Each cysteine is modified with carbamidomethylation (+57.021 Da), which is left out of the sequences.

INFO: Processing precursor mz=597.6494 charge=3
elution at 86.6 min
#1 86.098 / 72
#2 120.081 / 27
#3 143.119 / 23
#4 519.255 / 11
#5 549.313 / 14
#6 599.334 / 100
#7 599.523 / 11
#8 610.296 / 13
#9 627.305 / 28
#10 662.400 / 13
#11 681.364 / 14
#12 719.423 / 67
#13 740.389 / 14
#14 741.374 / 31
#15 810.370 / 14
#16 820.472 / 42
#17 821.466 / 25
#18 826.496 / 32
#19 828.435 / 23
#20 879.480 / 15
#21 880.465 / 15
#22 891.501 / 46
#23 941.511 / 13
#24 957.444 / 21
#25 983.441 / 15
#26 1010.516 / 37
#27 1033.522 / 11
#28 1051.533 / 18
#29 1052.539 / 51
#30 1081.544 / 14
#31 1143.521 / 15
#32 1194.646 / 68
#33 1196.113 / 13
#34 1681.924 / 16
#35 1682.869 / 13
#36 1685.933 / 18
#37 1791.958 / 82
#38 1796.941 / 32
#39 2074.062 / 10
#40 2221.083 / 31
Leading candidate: QAEVQAICATGINLFR (90%)
Calculated monoisotopic mass: 1789.9145 Da; Explained intensity: 31%; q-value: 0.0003; Organism: Pseudomonas fluorescens; Measured neutral mass: 1789.926 Da; Residues the ladder does not order: Q1-A6, N13-R16
Marked peaks: 86.098 -> L/I immonium | 719.423 -> y6 | 891.501 -> y8 | 820.472 -> y7 | 627.305 -> b6 | 120.081 -> F immonium | 1051.533 -> y9 | 740.389 -> b7 | 549.313 -> y4 | 662.400 -> y5 | 1033.522 -> y9-H2O

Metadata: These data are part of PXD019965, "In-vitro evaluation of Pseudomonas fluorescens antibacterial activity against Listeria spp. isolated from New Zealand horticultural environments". Organism of origin: Pseudomonas fluorescens. Pseudomonas fluorescens isolates from an apple packhouse that inhibit Listeria on solid media were profiled by whole-cell lysate proteomics to compare secretion system proteins, especially the type VI secretion system, among strains. Four strains were analysed. Sample details: material: cells; medium: BHI broth; time: 24 h growth; extract: whole-cell lysate, tryptic digest. The digestion used trypsin. For these measurements the instrument was TripleTOF 6600.